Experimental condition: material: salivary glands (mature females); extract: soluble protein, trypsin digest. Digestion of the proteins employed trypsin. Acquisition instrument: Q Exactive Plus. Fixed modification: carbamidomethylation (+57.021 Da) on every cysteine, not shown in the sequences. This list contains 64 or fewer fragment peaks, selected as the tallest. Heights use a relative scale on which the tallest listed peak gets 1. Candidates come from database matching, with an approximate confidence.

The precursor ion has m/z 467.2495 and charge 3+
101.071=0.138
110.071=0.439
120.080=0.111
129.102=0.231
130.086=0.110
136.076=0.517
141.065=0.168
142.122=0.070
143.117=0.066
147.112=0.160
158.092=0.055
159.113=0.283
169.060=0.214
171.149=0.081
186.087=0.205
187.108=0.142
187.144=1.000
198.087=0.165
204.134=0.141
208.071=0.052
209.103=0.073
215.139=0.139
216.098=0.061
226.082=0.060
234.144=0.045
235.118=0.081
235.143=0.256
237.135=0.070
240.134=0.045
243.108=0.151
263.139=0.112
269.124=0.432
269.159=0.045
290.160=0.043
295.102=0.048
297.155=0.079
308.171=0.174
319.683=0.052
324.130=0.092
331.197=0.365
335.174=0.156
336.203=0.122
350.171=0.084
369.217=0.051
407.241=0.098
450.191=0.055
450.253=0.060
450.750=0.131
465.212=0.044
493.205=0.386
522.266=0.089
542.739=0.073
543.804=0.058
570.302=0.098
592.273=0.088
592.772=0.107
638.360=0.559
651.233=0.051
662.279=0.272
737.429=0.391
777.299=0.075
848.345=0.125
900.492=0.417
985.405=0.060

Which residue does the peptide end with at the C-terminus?
Lysine, symbol K.

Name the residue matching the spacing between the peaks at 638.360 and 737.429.
The gap is 99.069, which matches valine (V), residue mass 99.068.

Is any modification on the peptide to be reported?
No, nothing to report.

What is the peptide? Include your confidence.
ANGASVYVGIHPSK
Confidence: 0.99
Runners-up: none in contention

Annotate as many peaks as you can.
110.071 is Imm-H, 129.102 is y1-H2O, 130.086 is y1-NH3, 136.076 is Imm-Y, 147.112 is y1, 158.092 is a2, 169.060 is b2-NH3, 186.087 is b2, 198.087 is GAS-H2O internal, 216.098 is GAS internal, 226.082 is b3-NH3, 234.144 is y2, 243.108 is b3, 308.171 is GIH internal, 319.683 is y6++, 331.197 is y3, 350.171 is SVY internal, 369.217 is y7++, 407.241 is VGIH internal, 450.750 is y8++, 543.804 is y10++, 638.360 is y6, 737.429 is y7, 900.492 is y8
Apparently also in the isolation window: TIVVHADPDDMGK, 3+, precursor 466.56. Ions: 204.134 is y2, 215.139 is b2, 335.174 is y3, 662.279 is y6, 848.345 is y8, 985.405 is y9